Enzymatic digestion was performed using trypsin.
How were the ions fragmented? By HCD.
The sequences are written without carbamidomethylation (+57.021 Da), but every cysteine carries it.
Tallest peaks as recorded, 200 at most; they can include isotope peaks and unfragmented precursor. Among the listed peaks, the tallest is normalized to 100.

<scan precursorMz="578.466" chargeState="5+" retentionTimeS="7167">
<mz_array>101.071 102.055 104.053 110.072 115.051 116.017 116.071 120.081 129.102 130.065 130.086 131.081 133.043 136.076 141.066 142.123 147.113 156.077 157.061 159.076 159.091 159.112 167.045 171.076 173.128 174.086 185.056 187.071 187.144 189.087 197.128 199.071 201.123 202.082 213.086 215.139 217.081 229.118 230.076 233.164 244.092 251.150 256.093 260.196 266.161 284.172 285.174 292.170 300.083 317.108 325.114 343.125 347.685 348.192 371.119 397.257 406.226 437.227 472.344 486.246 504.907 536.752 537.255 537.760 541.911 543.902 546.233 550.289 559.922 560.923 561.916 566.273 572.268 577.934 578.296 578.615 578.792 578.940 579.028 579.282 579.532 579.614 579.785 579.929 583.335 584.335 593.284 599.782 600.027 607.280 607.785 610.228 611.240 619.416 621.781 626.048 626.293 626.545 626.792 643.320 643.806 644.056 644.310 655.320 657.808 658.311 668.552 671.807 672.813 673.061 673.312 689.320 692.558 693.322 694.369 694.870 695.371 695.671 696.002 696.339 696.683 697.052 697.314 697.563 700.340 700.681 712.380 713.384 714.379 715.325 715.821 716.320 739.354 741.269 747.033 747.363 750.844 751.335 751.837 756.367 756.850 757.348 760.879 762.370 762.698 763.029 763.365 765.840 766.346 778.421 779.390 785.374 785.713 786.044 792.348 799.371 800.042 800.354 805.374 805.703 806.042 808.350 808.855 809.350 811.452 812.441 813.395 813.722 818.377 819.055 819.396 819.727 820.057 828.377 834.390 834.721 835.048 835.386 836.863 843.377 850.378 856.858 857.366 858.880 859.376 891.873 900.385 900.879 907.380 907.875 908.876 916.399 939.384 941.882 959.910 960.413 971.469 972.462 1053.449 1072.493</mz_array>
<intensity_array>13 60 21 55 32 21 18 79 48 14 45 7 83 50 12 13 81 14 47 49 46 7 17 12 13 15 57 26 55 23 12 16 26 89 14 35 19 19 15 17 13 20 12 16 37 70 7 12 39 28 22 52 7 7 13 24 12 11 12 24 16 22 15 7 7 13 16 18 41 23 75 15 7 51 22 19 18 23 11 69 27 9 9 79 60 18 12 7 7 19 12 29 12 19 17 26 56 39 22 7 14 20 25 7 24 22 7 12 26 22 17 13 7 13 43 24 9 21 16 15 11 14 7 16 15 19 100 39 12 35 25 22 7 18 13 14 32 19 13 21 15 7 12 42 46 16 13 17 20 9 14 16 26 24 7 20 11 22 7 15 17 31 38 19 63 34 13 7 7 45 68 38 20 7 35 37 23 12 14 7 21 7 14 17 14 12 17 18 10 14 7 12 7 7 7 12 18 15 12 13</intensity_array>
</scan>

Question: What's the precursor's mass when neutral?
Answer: 2887.294 Da, from (m/z − 1.00728) × 5.

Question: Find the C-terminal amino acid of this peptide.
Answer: Lysine (K)

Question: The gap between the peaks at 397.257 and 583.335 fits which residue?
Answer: Subtraction gives 186.078, which matches the residue mass of tryptophan (W) (186.079).

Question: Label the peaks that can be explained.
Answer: y1 +K = 147.113, y2 +H = 284.172, y3 +L = 397.257, y4 +W = 583.335, y4++ = 292.170, y5 +E = 712.380, y6 +V = 811.452, y6++ = 406.226, y7 +C = 971.469, y7++ = 486.246, y16+++ = 695.671, y18+++ +AE = 762.370, y19+++ +E = 805.374, y20+++ +S = 834.390, b2 +SN = 202.082, b3 +D = 317.108, y1-H2O = 129.102, y1-NH3 = 130.086, y2-H2O = 266.161, y5-H2O = 694.369, y5-H2O++ = 347.685, b2-NH3 = 185.056, b3-NH3 = 300.083, b4-NH3 = 371.119, b16-NH3++ = 900.385, a2 = 174.086, AYL internal = 348.192, WLH internal = 437.227, EWLH internal = 566.273, immonium Q = 101.071, immonium E = 102.055, immonium H = 110.072, immonium C(cam) = 133.043, immonium Y = 136.076, immonium W = 159.091, y2 13C = 285.174, y4 13C = 584.335, y5-H2O 13C = 695.371, y16+++ 13C = 696.002, y16+++ 13C2 = 696.339, y5 13C = 713.384, y18+++ 13C = 762.698, y18+++ 13C2 = 763.029, y18+++ 13C3 = 763.365, y19+++ 13C = 805.703, y19+++ 13C2 = 806.042, y20+++ 13C = 834.721, y20+++ 13C2 = 835.048, y20+++ 13C3 = 835.386, b16-NH3++ 13C = 900.879

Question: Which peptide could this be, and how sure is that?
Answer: SNDASEAEHQRAYLEDTCVEWLHK (prob. 99%)

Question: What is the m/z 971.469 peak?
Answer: Assignment for m/z 971.469: y7, i.e. the last 7 residues (CVEWLHK), charge 1+.

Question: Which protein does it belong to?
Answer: HLA class I histocompatibility antigen, alpha chain E (HLA-E, P13747), residues 168 to 191.